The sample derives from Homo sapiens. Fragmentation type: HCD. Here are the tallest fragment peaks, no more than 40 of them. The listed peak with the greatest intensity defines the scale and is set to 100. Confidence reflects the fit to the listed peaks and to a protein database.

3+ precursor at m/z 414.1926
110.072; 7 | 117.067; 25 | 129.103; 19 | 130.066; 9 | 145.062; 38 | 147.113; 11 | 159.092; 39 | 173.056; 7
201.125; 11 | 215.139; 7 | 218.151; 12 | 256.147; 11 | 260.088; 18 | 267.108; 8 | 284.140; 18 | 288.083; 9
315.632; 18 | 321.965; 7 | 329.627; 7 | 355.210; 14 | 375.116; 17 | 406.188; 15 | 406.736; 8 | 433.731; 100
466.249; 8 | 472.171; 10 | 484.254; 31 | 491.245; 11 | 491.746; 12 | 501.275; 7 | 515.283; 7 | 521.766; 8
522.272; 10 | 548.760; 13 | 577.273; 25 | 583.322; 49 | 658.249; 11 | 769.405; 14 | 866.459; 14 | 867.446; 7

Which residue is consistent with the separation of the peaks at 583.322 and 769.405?
The gap amounts to 186.083; the matching residue is tryptophan (W) at residue mass 186.079.

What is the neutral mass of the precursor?
By the relation M = (m/z − 1.00728) × 3, M is 1239.556 Da.

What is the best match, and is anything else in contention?
SGDDPWVQ(deam)HAK
How sure: secure, 99%

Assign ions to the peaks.
m/z 110.072: Imm-H
m/z 117.067: a2
m/z 129.103: y1-18
m/z 145.062: b2
m/z 147.113: y1
m/z 159.092: Imm-W
m/z 173.056: internal-GD
m/z 201.125: y2-17
m/z 218.151: y2
m/z 256.147: internal-PW-28
m/z 260.088: b3
m/z 267.108: internal-Q(deam)H
m/z 284.140: internal-PW
m/z 288.083: internal-GDD
m/z 355.210: y3
m/z 375.116: b4
m/z 433.731: y7^2+
m/z 472.171: b5
m/z 484.254: y4
m/z 491.245: y8^2+
m/z 491.746: y8^2+ iso1
m/z 548.760: y9^2+
m/z 577.273: y10^2+
m/z 583.322: y5
m/z 658.249: b6
m/z 769.405: y6
m/z 866.459: y7

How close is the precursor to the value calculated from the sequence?
The calculated m/z equals 414.1913; accordingly, the error equals +3.2 ppm.

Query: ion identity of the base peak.
It is y7^2+ at m/z 433.731: the last 7 residues (PWVQHAK), charge 2+.

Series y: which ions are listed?
y1, y2, y3, y4, y5, y6, y7, y8, y9 and y10.

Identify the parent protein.
Baculoviral IAP repeat-containing protein 3 (BIRC3, Q13489), residues 304 to 314.